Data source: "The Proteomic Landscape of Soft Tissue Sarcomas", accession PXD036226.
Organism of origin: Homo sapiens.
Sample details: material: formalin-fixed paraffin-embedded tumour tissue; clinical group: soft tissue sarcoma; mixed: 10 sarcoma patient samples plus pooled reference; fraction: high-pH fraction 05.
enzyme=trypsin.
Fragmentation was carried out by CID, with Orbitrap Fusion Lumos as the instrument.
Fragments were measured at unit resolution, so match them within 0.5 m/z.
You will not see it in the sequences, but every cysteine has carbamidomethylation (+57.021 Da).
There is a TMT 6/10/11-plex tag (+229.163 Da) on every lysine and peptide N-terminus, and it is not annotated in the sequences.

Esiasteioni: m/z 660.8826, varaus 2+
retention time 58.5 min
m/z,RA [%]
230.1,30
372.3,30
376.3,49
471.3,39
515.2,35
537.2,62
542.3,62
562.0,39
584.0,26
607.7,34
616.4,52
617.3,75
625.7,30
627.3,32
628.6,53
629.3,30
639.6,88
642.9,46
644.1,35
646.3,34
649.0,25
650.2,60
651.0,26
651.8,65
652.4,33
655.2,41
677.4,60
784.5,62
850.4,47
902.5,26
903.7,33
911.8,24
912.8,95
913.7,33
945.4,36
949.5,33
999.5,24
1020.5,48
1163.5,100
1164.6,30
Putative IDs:
1) AAVAIQ[Deamidated]SQFR 0.99
Modified residues: deamidation on Q6
Precursor mass error: +8.0 ppm
Explained intensity: 26%
Bonds covered: 6 of 9
Protein: Calmodulin regulator protein PCP4 (PCP4, P48539)
Taxon: Homo sapiens
Measured neutral mass: 1319.751 Da
Residues whose order the peaks leave open: I5-Q6, S7-Q8, F9-R10
Identified fragments: y4 at 537.2, y7 at 850.4, y8 at 949.5, y9 at 1020.5, b2 at 372.3, b3 at 471.3, b4 at 542.3, b6 at 784.5, b8 at 999.5, p-H2O^2 at 651.8